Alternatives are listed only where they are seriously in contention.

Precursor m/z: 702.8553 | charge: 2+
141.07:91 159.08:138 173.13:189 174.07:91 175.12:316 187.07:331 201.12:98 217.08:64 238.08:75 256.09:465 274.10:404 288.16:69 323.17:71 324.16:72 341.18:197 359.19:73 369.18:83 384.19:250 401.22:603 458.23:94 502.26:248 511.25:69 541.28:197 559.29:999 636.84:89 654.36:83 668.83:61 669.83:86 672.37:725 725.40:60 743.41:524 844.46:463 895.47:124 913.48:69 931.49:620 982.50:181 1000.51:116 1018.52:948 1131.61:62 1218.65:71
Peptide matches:
1. GESLSSTALGTPER: very high
Chemical formula: C57H97N17O24 | Theoretical neutral mass: 1403.6892 Da | Precursor error: +4.8 ppm | Intensity explained: 86% | From protein: Transcription factor SOX-5 (SOX5, P35711) | Position in protein: 121-134 | Taxon: Homo sapiens | Order not fixed by the main ion series: G1-E2, P12-E13
Fragment assignments:
y1+ 175.12
y3+ 401.22
y4+ 502.26
y5+ 559.29
y6+ 672.37
y7+ 743.41
y8+ 844.46
y9+ 931.49
y10+ 1018.52
y11+ 1131.61
y12+ 1218.65
b2+ 187.07
b3+ 274.10
y3-NH3+ 384.19
y5-H2O+ 541.28
y6-H2O+ 654.36
y7-H2O+ 725.40
y9-H2O+ 913.48
y10-H2O+ 1000.51
b3-H2O+ 256.09
b4-H2O+ 369.18
a2+ 159.08
int(SL-CO) 173.13
int(SL) 201.12
int(ES) 217.08
int(SLS) 288.16

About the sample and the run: The sample was obtained from Homo sapiens. Frag. method: HCD.